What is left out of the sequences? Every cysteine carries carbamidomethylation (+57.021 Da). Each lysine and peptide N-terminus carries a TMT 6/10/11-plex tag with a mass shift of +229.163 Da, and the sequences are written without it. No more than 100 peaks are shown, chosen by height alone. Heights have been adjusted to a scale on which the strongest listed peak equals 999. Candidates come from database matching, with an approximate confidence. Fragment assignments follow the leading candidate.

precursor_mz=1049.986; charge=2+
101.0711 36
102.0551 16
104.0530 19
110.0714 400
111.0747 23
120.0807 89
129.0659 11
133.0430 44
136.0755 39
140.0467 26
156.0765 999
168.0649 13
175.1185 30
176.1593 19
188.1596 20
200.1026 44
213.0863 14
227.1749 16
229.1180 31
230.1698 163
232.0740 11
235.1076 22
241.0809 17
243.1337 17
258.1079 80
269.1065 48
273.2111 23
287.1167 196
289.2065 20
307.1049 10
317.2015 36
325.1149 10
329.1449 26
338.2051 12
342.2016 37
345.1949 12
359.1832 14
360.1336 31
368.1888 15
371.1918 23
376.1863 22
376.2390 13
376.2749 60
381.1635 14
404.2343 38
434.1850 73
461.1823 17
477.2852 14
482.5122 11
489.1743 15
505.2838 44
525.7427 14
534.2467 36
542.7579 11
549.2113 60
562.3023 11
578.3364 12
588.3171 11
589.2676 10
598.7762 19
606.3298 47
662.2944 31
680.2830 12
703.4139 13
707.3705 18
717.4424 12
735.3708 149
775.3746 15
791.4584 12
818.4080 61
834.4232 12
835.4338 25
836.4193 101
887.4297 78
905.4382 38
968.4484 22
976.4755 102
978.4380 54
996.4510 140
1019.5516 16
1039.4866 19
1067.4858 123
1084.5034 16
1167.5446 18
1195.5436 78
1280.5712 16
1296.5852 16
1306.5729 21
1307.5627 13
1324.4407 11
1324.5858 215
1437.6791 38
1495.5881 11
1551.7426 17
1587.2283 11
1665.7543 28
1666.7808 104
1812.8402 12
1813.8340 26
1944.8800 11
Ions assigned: y1+ +H 156.08, y2+ +M 287.12, y3+ +F 434.19, y4+ +D 549.21, y5+ +L 662.29, y6+ +L 775.37, b1+ +S 317.20, b2+ +S 404.23, b3+ +T 505.28, b4+ +T 606.33, b5+ +E 735.37, b6+ +T 836.42, b7+ +C 996.45, b8+ +A 1067.49, b9+ +Q 1195.54, b10+ +E 1324.59, b11+ +L 1437.68, b14+ +LDF 1812.84, y2-H2O+ 269.11, b4-H2O+ 588.32, b6-H2O+ 818.41, b7-H2O+ 978.44, b10-H2O+ 1306.57, a1+ 289.21, a2+ 376.24, a3+ 477.29, a4+ 578.34, a7+ 968.45, a8+ 1039.49, a9+ 1167.54, a10+ 1296.59, internal AQ 200.10, internal LL 227.17, internal LD 229.12, internal CA 232.07, internal EL 243.13, internal QE 258.11, internal AQE 329.14, internal LLD 342.20, internal CAQ 360.13, internal QEL 371.19, internal LDF 376.19, internal TCAQ 461.18, internal CAQE 489.17, immonium Q 101.07, immonium E 102.06, immonium M 104.05, immonium H 110.07, immonium F 120.08, immonium C(cam) 133.04, whole tag 230.17, immonium H isotope 111.07, b14+ isotope 1813.83
Peptide: SSTTETCAQELLDFMH [very high]
Formula: C85[13C]4H140N21[15N]O32S2
Backbone bonds with an ion: 15 of 15
Neutral mass: 2097.957 Da

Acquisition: Sample origin: Nematostella vectensis. Conditions of this sample: material: decellularized mesoglea (extracellular matrix). The digestion used trypsin. The mass spectrometer used for acquisition was Q Exactive.